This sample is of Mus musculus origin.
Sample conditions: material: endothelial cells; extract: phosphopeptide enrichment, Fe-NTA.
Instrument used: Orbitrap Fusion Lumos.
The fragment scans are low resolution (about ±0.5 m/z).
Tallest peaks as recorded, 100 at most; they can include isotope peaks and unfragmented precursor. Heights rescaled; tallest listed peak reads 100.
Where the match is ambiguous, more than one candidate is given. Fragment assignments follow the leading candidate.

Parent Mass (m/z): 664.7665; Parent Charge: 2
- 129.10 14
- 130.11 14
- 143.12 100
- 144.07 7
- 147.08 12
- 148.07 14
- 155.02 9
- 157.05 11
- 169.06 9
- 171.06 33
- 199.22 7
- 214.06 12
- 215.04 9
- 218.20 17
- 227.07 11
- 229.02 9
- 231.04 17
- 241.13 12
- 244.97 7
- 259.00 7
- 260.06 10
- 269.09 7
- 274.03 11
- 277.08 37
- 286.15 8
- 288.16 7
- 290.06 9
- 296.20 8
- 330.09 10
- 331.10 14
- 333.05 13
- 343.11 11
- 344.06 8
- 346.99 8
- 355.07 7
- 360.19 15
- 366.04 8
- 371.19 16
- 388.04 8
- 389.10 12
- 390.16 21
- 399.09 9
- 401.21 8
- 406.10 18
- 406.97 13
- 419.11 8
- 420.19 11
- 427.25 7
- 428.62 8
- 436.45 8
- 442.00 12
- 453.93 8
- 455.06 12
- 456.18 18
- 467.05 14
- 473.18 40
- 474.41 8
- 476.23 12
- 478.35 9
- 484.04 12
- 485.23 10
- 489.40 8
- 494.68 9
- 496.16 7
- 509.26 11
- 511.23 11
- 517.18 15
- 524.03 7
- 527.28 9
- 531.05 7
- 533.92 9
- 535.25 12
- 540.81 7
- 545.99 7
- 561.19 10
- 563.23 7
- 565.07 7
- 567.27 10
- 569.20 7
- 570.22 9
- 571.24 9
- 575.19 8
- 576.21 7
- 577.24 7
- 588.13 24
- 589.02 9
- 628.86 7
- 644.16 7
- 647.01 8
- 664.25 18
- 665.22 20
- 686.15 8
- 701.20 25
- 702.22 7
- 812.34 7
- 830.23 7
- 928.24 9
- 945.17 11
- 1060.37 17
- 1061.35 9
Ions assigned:
| m/z | ion |
|---|---|
| 147.08 | y1 |
| 218.20 | y2 |
| 333.05 | y3 |
| 390.16 | y4 |
| 686.15 | y6 |
| 928.24 | y8 |
| 171.06 | b2 |
| 286.15 | b3 |
| 401.21 | b4 |
| 129.10 | y1-H2O |
| 588.13 | y6-H3PO4 |
| 701.20 | y7-H3PO4 |
| 830.23 | y8-H3PO4 |
| 1060.37 | y10-H3PO4 |
| 143.12 | a2 |
| 473.18 | y5-H3PO4 or y9-H3PO4++ |
| 589.02 | y6-H3PO4 iso1 |
| 702.22 | y7-H3PO4 iso1 |
| 1061.35 | y10-H3PO4 iso1 |
Suggested sequence: GLDDELDT[Phospho]GDAK - very high
PTMs: phosphorylation on T8
Theoretical neutral mass: 1327.5181 Da
Share of listed intensity explained: 31%
Source protein: Adenylate cyclase type 4 (Adcy4, Q91WF3)
Position in protein: 526-537
Protein's organism: Mus musculus
Order not fixed by the main ion series: G1-L2, E5-L6, D7-T8